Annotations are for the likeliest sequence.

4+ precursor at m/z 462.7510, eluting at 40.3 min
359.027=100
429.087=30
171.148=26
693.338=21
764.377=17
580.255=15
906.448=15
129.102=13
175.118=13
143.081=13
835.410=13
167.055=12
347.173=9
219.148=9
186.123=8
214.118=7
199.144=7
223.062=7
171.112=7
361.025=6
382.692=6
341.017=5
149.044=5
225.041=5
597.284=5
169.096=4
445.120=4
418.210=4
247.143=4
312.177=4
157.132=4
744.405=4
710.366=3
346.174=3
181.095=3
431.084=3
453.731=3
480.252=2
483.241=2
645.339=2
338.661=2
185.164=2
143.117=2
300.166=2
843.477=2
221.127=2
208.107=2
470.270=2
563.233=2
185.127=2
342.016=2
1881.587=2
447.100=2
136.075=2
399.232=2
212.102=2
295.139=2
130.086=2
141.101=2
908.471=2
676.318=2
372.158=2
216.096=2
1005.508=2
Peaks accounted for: none made
Peptide call: no confident match

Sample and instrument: Sample origin: Nitrospira moscoviensis. The sample: run type: fraction series; strain: M-1; genome: NZ_CP011801.1; material: cells; medium: NOB mineral salts medium with nitrite; setting: membrane bioreactor, steady state; extract: soluble protein fraction, high pH reversed-phase fractionated; fraction: high pH fraction 6. Proteolytic enzyme: trypsin. Instrument for these spectra: Q Exactive.